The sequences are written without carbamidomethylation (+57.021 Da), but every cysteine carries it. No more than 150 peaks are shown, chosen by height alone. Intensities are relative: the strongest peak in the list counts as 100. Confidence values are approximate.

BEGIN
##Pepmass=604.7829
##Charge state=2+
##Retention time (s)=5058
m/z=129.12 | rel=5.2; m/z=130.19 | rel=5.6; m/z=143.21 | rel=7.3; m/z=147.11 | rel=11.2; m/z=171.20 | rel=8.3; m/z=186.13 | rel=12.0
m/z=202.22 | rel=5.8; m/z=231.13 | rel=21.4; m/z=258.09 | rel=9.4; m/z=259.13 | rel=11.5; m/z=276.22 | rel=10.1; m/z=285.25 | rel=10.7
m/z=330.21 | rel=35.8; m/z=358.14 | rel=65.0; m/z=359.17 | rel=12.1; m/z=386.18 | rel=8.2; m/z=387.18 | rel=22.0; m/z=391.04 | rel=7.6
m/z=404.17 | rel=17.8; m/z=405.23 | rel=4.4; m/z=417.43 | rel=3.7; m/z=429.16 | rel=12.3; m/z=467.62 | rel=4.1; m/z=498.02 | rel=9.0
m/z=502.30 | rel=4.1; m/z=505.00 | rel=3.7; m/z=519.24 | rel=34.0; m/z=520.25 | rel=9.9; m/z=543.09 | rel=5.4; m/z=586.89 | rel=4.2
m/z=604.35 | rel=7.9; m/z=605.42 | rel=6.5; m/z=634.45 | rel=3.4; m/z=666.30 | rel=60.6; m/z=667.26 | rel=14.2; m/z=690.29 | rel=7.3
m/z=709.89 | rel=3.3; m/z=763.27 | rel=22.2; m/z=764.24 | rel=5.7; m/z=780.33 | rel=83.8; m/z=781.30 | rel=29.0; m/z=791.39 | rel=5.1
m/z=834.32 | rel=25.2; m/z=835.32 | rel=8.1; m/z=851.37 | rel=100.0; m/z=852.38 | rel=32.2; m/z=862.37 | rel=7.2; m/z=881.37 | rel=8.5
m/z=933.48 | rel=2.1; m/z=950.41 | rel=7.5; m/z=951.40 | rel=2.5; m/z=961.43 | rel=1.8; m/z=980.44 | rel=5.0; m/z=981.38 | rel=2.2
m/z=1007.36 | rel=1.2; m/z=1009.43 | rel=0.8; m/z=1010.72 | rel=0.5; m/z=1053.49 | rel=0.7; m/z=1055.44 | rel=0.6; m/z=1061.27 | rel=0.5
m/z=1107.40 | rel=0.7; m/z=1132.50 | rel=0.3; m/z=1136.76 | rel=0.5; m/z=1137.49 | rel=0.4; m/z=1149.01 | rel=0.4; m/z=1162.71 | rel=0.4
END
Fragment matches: y1-H2O at 129.12, y1 at 147.11, a2 at 231.13, y2-H2O at 258.09, b2 at 259.13, y2 at 276.22, a3 at 330.21, b3 at 358.14, b3 iso1 at 359.17, y3-H2O at 386.18, y3-NH3 at 387.18, y3 at 404.17, y3 iso1 at 405.23, b4 at 429.16, y4-NH3 at 502.30, y4 at 519.24, y4 iso1 at 520.25, y5 at 666.30, y5 iso1 at 667.26, b6 at 690.29, y6-NH3 at 763.27, y6-NH3 iso1 at 764.24, y6 at 780.33, y6 iso1 at 781.30, y7-NH3 at 834.32, y7-NH3 iso1 at 835.32, y7 at 851.37, y7 iso1 at 852.38, y8 at 950.41, y8 iso1 at 951.40
Top candidate: [Gln->pyro-Glu]-QFVANFDQEK - 99%
Molecular formula: C55H77N13O18 | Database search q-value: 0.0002 | Source protein: Apolipoprotein Bb, tandem duplicate 1 isoform X1 (apobb.1, A0A8M2B7H0) | Taxon: Danio rerio | Observed mass: 1207.551 Da | Residues whose order the peaks leave open: Q1-F2

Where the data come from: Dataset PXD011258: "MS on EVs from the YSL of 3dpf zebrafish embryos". The specimen is from Danio rerio. Recorded for this sample: material: extracellular vesicles. The digesting enzyme was trypsin. Run on LTQ Orbitrap, fragmented with HCD. Low-resolution MS/MS; allow 0.5 m/z on fragment masses.